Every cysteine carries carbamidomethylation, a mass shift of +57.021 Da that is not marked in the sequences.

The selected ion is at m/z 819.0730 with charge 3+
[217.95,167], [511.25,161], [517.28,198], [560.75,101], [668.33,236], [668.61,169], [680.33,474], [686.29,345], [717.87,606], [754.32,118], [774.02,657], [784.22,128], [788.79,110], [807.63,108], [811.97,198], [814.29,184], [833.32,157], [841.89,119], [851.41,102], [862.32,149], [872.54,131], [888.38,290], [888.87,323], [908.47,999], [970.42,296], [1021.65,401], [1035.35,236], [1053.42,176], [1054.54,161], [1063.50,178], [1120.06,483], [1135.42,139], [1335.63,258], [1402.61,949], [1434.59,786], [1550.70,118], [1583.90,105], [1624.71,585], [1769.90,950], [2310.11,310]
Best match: AEGVDTIFGYPGGAVIDIYDALAK (strong, 90%)
Mods: none | Mass error: -14.1 ppm | Explained intensity: 72%
Fragment matches:
[217.95,167] (y2), [511.25,161] (y9^2), [517.28,198] (y5), [560.75,101] (y10^2), [668.33,236] (unassigned), [668.61,169] (b14^2), [680.33,474] (y6), [686.29,345] (b7), [717.87,606] (b15^2), [754.32,118] (unassigned), [774.02,657] (b16^2), [784.22,128] (unassigned), [788.79,110] (unassigned), [807.63,108] (unassigned), [811.97,198] (y16^2), [814.29,184] (unassigned), [833.32,157] (b8), [841.89,119] (unassigned), [851.41,102] (unassigned), [862.32,149] (a9), [872.54,131] (unassigned), [888.38,290] (unassigned), [888.87,323] (b18^2), [908.47,999] (y8), [970.42,296] (b19^2), [1021.65,401] (y9), [1035.35,236] (b10-H2O), [1053.42,176] (b10), [1054.54,161] (unassigned), [1063.50,178] (b21^2), [1120.06,483] (unassigned), [1135.42,139] (unassigned), [1335.63,258] (b14), [1402.61,949] (y14), [1434.59,786] (b15), [1550.70,118] (unassigned), [1583.90,105] (unassigned), [1624.71,585] (unassigned), [1769.90,950] (y17), [2310.11,310] (unassigned)

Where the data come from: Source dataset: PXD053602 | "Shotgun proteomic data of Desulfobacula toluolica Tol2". The specimen is from Desulfobacula toluolica Tol2. Cleaved with trypsin. Run on Bruker Daltonics amaZon series. Expect fragment mass errors of up to 0.5 m/z.